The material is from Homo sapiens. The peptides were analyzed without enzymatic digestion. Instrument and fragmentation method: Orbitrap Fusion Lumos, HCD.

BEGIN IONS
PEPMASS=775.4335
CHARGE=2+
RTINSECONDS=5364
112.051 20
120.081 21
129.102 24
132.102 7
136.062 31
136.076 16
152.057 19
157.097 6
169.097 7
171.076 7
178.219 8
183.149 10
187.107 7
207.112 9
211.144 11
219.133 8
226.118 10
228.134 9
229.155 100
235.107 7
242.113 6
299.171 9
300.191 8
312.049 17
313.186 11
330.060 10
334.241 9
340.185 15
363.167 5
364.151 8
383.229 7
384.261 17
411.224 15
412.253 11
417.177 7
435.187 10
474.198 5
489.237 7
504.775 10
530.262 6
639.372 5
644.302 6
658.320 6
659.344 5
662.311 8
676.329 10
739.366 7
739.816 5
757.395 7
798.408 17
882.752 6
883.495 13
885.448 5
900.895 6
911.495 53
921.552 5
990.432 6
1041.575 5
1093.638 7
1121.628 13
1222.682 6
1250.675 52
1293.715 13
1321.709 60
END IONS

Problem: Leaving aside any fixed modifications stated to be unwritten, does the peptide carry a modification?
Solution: No, there is none to report.

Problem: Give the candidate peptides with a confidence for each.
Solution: DVDNRVVLPIEAPI
Reliability: 99%
Other candidates: none found

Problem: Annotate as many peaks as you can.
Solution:
  132.10 y1
  169.10 int(AP)
  187.11 a2
  211.14 y2-H2O
  229.16 y2
  300.19 y3
  340.19 int(PIE)
  411.22 y4-H2O
  504.78 b9²⁺
  639.37 y6
  798.41 b7
  883.50 a8
  911.50 b8
  1093.64 a10
  1121.63 b10
  1222.68 a11
  1250.68 b11
  1293.72 a12
  1321.71 b12

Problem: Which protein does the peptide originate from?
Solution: Cytochrome c oxidase subunit 2 (MT-CO2, P00403), residues 137 to 150.

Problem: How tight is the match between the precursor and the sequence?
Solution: The error is +0.8 ppm relative to the theoretical m/z of 775.4329.

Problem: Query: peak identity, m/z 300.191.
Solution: Identity of m/z 300.191: y3 - the last 3 residues (API), charge 1+.